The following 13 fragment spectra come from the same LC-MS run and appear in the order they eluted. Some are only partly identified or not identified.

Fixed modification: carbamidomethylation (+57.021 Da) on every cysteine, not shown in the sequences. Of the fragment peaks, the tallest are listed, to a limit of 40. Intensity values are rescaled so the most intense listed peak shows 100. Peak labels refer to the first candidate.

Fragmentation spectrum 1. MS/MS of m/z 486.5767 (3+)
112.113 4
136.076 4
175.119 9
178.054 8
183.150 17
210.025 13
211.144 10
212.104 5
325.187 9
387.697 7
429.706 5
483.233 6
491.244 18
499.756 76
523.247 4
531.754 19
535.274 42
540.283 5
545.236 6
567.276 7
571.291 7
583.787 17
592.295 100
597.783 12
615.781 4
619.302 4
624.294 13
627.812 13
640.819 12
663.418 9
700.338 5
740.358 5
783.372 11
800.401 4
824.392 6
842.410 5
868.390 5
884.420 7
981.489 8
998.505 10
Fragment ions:
| m/z | ion |
|---|---|
| 175.119 | y1 |
| 483.233 | y7^2 |
| 531.754 | y8^2 |
| 567.276 | y9^2 |
| 624.294 | y10^2 |
| 211.144 | b2 |
| 325.187 | b3 |
| 571.291 | y4-17 |
| 700.338 | y5-17 |
| 800.401 | y6-64 |
| 998.505 | y8-64 |
| 499.756 | y8-64^2 |
| 535.274 | y9-64^2 |
| 592.295 | y10-64^2 |
| 615.781 | y10-17^2 |
| 112.113 | a1 |
| 183.150 | a2 |
Ranked matches:
#1 [Delta:H(2)C(2)]-LANAPTM[Oxidation]EEQRR: tentative
Precursor neutral mass: 1456.708 Da

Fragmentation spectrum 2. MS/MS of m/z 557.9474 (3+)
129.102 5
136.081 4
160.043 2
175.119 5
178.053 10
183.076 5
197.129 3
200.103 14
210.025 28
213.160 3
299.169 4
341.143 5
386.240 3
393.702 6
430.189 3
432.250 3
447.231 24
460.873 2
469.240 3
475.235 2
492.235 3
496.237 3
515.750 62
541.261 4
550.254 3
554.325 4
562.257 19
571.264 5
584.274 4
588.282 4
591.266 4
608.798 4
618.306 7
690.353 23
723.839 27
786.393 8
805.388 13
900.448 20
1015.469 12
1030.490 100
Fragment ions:
| m/z | ion |
|---|---|
| 175.119 | y1 |
| 447.231 | y4 |
| 562.257 | y5 |
| 690.353 | y6 |
| 1030.490 | y10 |
| 515.750 | y10^2 |
| 200.103 | b2 |
| 299.169 | b3 |
| 571.264 | y11-18^2 |
| 183.076 | b2-17 |
| 213.160 | internal VL |
| 341.143 | internal PGAD |
| 469.240 | internal PGADK |
Ranked matches:
#1 AQVLTEPGADKN[Deamidated]SANR: good
Theoretical neutral mass: 1670.8224 Da
Share of listed intensity explained: 59%
Bond coverage: 7 of 15
Protein's organism: Chlamydomonas reinhardtii
Precursor neutral mass: 1670.820 Da

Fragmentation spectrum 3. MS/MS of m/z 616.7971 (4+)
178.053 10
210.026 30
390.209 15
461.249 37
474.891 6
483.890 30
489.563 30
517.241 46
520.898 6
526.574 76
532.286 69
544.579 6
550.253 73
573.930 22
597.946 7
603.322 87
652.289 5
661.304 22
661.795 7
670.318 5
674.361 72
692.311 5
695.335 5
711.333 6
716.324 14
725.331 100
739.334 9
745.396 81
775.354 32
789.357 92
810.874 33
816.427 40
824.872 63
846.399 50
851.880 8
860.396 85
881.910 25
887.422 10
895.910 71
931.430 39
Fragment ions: none made
Ranked matches: none found
Precursor neutral mass: 2463.159 Da

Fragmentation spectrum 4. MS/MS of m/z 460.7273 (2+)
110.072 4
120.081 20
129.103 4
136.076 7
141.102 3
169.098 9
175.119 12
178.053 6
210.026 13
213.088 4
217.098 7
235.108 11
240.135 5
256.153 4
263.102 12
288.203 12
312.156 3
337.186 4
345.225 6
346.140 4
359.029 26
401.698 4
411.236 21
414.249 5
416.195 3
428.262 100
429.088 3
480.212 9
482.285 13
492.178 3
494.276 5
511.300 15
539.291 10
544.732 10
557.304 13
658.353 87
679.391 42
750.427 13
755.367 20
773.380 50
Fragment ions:
| m/z | ion |
|---|---|
| 175.119 | y1 |
| 428.262 | y4 |
| 557.304 | y5 |
| 658.353 | y6 |
| 773.380 | y7 |
| 263.102 | b2 |
| 411.236 | y4-17 |
| 539.291 | y5-18 |
| 755.367 | y7-18 |
| 346.140 | b3-18 |
| 235.108 | a2 |
| 120.081 | F immonium |
Ranked matches:
#1 FDTEPGVR: firm
Theoretical neutral mass: 919.4399 Da
Share of listed intensity explained: 60%
Bond coverage: 5 of 7
Protein's organism: Chlamydomonas reinhardtii
Precursor neutral mass: 919.440 Da

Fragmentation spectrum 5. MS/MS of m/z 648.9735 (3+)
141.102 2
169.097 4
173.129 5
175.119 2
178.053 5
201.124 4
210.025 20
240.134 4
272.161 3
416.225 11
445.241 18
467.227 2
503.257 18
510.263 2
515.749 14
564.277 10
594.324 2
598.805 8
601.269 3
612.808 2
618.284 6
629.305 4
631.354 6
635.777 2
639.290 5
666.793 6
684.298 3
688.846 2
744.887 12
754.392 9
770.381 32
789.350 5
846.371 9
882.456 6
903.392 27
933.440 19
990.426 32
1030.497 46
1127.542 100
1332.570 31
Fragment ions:
| m/z | ion |
|---|---|
| 175.119 | y1 |
| 416.225 | y4 |
| 503.257 | y5 |
| 618.284 | y6 |
| 789.350 | y8 |
| 846.371 | y9 |
| 903.392 | y10 |
| 990.426 | y11 |
| 1332.570 | y15 |
| 666.793 | y15^2 |
| 201.124 | b2 |
| 272.161 | b3 |
| 594.324 | b7-18 |
| 173.129 | a2 |
| 240.134 | internal PAA |
Ranked matches:
#1 SIATPAAPSSASGGGNDSPSGR via the M+1 peak: firm
Theoretical neutral mass: 1942.8981 Da
Share of listed intensity explained: 33%
Bond coverage: 11 of 21
Protein's organism: Chlamydomonas reinhardtii
Precursor neutral mass: 1943.899 Da (M+1 peak)

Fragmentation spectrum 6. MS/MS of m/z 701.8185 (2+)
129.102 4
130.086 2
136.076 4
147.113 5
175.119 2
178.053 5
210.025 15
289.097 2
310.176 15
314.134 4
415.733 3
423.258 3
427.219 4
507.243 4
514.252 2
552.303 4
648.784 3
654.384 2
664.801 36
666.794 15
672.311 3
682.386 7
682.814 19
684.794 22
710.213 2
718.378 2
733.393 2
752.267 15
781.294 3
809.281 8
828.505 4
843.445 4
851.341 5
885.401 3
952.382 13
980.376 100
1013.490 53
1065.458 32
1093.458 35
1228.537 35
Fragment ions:
| m/z | ion |
|---|---|
| 147.113 | y1 |
| 310.176 | y2 |
| 423.258 | y3 |
| 552.303 | y4 |
| 1013.490 | y8 |
| 507.243 | y8^2 |
| 289.097 | b3 |
| 752.267 | b7 |
| 851.341 | b8 |
| 980.376 | b9 |
| 1093.458 | b10 |
| 129.102 | y1-18 |
| 130.086 | y1-17 |
| 664.801 | y11-17^2 |
| 952.382 | a9 |
| 1065.458 | a10 |
| 136.076 | Y immonium |
Ranked matches:
#1 GACTPQDVEIYK with a sodium ion in place of a proton (+21.982 Da); the site is not settled: good
Protein's organism: Chlamydomonas reinhardtii
Precursor neutral mass: 1401.622 Da

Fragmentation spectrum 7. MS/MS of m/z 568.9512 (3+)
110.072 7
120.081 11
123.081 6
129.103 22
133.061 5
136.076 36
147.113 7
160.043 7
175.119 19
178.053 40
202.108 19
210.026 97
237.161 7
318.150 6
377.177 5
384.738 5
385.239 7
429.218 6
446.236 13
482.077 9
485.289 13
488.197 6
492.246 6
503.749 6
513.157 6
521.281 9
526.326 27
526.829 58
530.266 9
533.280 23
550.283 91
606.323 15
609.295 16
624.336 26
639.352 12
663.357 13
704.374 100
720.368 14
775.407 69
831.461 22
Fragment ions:
| m/z | ion |
|---|---|
| 147.113 | y1 |
| 446.236 | y4 |
| 609.295 | y5 |
| 704.374 | b6 |
| 775.407 | b7 |
| 129.103 | y1-18 |
| 120.081 | F immonium |
| 136.076 | Y immonium |
Ranked matches:
#1 AFLRTDAYGTYANNK: good
Theoretical neutral mass: 1703.8267 Da
Share of listed intensity explained: 31%
Bond coverage: 5 of 14
Precursor neutral mass: 1703.832 Da

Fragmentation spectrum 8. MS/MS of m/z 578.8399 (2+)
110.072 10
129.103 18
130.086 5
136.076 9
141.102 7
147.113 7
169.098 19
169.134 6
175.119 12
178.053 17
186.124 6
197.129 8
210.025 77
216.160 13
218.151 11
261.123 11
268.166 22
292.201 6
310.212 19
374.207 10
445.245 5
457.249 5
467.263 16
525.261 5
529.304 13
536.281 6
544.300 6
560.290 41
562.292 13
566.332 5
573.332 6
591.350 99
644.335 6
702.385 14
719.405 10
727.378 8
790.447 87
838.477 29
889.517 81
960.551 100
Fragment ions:
| m/z | ion |
|---|---|
| 147.113 | y1 |
| 218.151 | y2 |
| 591.350 | y5 |
| 719.405 | y6 |
| 790.447 | y7 |
| 889.517 | y8 |
| 960.551 | y9 |
| 529.304 | y10^2 |
| 197.129 | b2 |
| 268.166 | b3 |
| 566.332 | b6 |
| 129.103 | y1-18 |
| 130.086 | y1-17 |
| 702.385 | y6-17 |
| 169.134 | a2 |
| 141.102 | internal PA-28 |
| 169.098 | internal PA |
| 261.123 | internal PY |
| 374.207 | internal PYI |
| 445.245 | internal PYIA |
| 467.263 | internal PAVAQ |
| 136.076 | Y immonium |
Ranked matches:
#1 VPAVAQPYIAK: firm
Theoretical neutral mass: 1155.6652 Da
Share of listed intensity explained: 67%
Bond coverage: 8 of 10
Protein's organism: Chlamydomonas reinhardtii
Precursor neutral mass: 1155.665 Da

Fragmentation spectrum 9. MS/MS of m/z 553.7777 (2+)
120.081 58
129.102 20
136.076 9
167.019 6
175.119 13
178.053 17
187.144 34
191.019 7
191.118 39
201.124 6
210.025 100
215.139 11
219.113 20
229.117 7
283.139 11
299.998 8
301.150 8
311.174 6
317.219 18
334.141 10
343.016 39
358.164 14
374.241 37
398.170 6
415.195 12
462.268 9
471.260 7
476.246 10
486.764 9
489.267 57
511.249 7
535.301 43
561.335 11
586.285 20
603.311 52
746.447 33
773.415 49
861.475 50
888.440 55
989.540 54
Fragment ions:
| m/z | ion |
|---|---|
| 317.219 | y3 |
| 374.241 | y4 |
| 489.267 | y5 |
| 603.311 | y6 |
| 773.415 | y8 |
| 888.440 | y9 |
| 219.113 | b2 |
| 334.141 | b3 |
| 586.285 | y6-17 |
| 191.118 | a2 |
| 301.150 | internal N[Deamidated]GK |
| 415.195 | internal NN[Deamidated]GK |
| 120.081 | F immonium |
Ranked matches:
#1 FADGLNN[Deamidated]GKGL: firm
Theoretical neutral mass: 1105.5404 Da
Share of listed intensity explained: 44%
Bond coverage: 6 of 10
Protein's organism: Chlamydomonas reinhardtii
Precursor neutral mass: 1105.541 Da

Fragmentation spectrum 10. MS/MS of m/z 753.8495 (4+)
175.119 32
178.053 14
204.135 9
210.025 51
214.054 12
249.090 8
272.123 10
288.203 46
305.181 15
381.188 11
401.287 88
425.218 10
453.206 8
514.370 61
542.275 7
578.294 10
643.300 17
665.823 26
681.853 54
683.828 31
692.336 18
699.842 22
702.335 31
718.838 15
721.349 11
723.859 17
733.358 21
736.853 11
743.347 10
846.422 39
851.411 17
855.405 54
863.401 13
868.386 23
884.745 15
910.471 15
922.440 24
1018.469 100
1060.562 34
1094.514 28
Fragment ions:
| m/z | ion |
|---|---|
| 204.135 | y2 |
| 305.181 | y3 |
| 578.294 | y5 |
| 692.336 | y6 |
| 855.405 | y7 |
| 1018.469 | y8 |
| 249.090 | b2 |
| 721.349 | b13^2 |
| 272.123 | internal DGV |
Ranked matches:
#1 TM[Oxidation]DGVAENSHVRKQNYFYYNCLTGK via the M+1 peak: good
Theoretical neutral mass: 3010.3702 Da
Share of listed intensity explained: 23%
Bond coverage: 8 of 24
Protein's organism: Chlamydomonas reinhardtii
Precursor neutral mass: 3011.369 Da (M+1 peak)

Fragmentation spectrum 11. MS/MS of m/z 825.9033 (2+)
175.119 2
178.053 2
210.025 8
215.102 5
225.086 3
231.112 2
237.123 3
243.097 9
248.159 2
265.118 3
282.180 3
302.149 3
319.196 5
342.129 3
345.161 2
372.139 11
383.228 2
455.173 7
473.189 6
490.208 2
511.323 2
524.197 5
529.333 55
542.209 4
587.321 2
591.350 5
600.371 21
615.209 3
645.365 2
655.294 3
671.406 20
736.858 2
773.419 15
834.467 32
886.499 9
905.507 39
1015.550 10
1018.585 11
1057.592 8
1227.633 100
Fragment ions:
| m/z | ion |
|---|---|
| 248.159 | y2 |
| 319.196 | y3 |
| 529.333 | y5 |
| 600.371 | y6 |
| 671.406 | y7 |
| 834.467 | y8 |
| 905.507 | y9 |
| 1018.585 | y10 |
| 243.097 | b2 |
| 372.139 | b3 |
| 473.189 | b4 |
| 511.323 | y5-18 |
| 225.086 | b2-18 |
| 455.173 | b4-18 |
| 615.209 | b5-18 |
| 215.102 | a2 |
| 282.180 | internal APL |
| 345.161 | internal CLA |
| 383.228 | internal PLAT |
Ranked matches:
#1 [Acetyl]-AEETCLAYAAPLATK: good
Theoretical neutral mass: 1649.7971 Da
Share of listed intensity explained: 55%
Bond coverage: 11 of 14
Protein's organism: Chlamydomonas reinhardtii
Precursor neutral mass: 1649.792 Da

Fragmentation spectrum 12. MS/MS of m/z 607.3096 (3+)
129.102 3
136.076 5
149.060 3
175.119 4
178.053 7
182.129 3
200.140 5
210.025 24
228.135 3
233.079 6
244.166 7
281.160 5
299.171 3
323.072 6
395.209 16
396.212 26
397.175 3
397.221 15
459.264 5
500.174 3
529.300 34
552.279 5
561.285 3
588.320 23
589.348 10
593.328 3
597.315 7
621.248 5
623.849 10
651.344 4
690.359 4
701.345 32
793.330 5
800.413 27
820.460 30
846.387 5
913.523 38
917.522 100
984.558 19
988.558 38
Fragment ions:
| m/z | ion |
|---|---|
| 244.166 | y2 |
| 529.300 | y5 |
| 701.345 | y7 |
| 800.413 | y8 |
| 621.248 | b6 |
| 793.330 | b8 |
| 129.102 | y1-18 |
| 136.076 | Y immonium |
Ranked matches:
#1 AAGEYEATLLVGDPSTPK via the M+1 peak: good
Theoretical neutral mass: 1817.9047 Da
Share of listed intensity explained: 21%
Bond coverage: 6 of 17
Protein's organism: Chlamydomonas reinhardtii
Precursor neutral mass: 1818.907 Da (M+1 peak)

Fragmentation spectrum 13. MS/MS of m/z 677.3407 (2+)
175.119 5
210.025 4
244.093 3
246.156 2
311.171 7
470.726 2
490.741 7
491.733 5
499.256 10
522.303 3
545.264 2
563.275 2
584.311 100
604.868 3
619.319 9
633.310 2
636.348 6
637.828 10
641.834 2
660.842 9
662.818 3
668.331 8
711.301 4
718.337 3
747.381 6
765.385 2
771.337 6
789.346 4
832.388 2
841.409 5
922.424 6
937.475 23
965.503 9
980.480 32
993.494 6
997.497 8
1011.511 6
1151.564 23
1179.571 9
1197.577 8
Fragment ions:
| m/z | ion |
|---|---|
| 175.119 | y1 |
| 246.156 | y2 |
| 522.303 | y4 |
| 636.348 | y5 |
| 997.497 | y8 |
| 499.256 | y8^2 |
| 584.311 | y10^2 |
| 641.834 | y11^2 |
| 244.093 | b3 |
| 718.337 | b7 |
| 832.388 | b8 |
| 1179.571 | b11 |
| 619.319 | y5-17 |
| 980.480 | y8-17 |
| 490.741 | y8-17^2 |
| 633.310 | y11-17^2 |
| 668.331 | precursor-18^2 |
Ranked matches:
#1 ADGIPIENYIAR + a sodium ion in place of a proton (+21.982 Da) (site open): good
Protein's organism: Chlamydomonas reinhardtii
Precursor neutral mass: 1352.667 Da

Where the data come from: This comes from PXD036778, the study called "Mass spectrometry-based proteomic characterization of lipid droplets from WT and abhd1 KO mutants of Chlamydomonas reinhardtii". The sample was obtained from Chlamydomonas reinhardtii. Lipid droplets isolated by sucrose gradient flotation from French-press lysed N-starved cells, detergent and salt washed, trypsin digested, nanoLC-MS/MS on Q Exactive HF, label-free. Sample details: material: isolated lipid droplets; treatment: nitrogen starvation; genotype: wild type. Peptides were generated by digestion with trypsin. Measurements were performed with Q Exactive HF as the instrument.